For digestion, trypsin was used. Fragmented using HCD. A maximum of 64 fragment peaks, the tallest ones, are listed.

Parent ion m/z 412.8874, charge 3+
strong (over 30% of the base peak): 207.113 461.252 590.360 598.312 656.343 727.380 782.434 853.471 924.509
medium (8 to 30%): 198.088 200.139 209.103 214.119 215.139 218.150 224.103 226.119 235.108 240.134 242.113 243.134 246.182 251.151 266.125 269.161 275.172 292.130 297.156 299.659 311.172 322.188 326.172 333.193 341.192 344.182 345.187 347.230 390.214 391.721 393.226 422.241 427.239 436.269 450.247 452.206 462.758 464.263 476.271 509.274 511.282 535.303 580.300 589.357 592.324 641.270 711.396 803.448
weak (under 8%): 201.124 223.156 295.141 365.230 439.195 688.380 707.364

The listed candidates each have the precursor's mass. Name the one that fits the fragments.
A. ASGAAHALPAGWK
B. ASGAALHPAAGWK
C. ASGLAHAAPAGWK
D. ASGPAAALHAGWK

D.

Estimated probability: 99%
Peak labels: 333.193 y2, 390.214 y3, 461.252 y4, 598.312 y5, 299.659 y5++, 711.396 y6, 782.434 y7, 391.721 y7++, 853.471 y8, 427.239 y8++, 924.509 y9, 462.758 y9++, 511.282 y10++, 341.192 y10+++, 198.088 b3-H2O, 295.141 b4-H2O, 214.119 internal AAA, 224.103 internal SGP-H2O, 226.119 internal GPA, 240.134 internal PAA, 242.113 internal SGP, 266.125 internal HAG, 297.156 internal GPAA, 311.172 internal PAAA, 322.188 internal ALH, 393.226 internal AALH, 452.206 internal HAGW